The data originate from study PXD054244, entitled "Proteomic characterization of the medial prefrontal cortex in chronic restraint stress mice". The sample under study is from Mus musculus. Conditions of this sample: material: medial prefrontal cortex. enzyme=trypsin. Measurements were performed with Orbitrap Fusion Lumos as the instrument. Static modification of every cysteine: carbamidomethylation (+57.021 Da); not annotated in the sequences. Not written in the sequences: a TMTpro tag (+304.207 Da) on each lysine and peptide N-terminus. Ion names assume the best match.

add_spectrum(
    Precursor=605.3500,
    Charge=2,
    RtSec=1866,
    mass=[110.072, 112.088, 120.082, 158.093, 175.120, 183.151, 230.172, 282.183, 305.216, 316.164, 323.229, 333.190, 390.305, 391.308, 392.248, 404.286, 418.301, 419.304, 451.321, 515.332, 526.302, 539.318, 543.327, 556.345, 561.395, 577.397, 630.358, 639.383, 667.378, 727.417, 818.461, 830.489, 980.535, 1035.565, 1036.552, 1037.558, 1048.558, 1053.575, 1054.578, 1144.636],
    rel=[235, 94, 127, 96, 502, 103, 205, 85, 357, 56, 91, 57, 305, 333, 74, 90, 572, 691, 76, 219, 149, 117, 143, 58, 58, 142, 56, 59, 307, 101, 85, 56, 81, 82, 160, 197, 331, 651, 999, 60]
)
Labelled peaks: 175.120 y1 | 333.190 y3 | 543.327 y5 | 818.461 y7 | 392.248 b1 | 539.318 b2 | 667.378 b3 | 158.093 y1-NH3 | 316.164 y3-NH3 | 526.302 y5-NH3 | 639.383 a3 | 282.183 int. PLA | 112.088 imm. R-NH3 | 120.082 imm. F | 305.216 tag ion
Assignment: SFQPLASR
Certainty: 98%
Could also be: nothing close
Elemental formula: C48[13C]7H89N13[15N]2O15; Mass error: +1.4 ppm; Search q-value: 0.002; Protein: Clasp2 protein (Clasp2, B9EJA4); Location: 551-558; Residues whose order the peaks leave open: P4-L5, A6-S7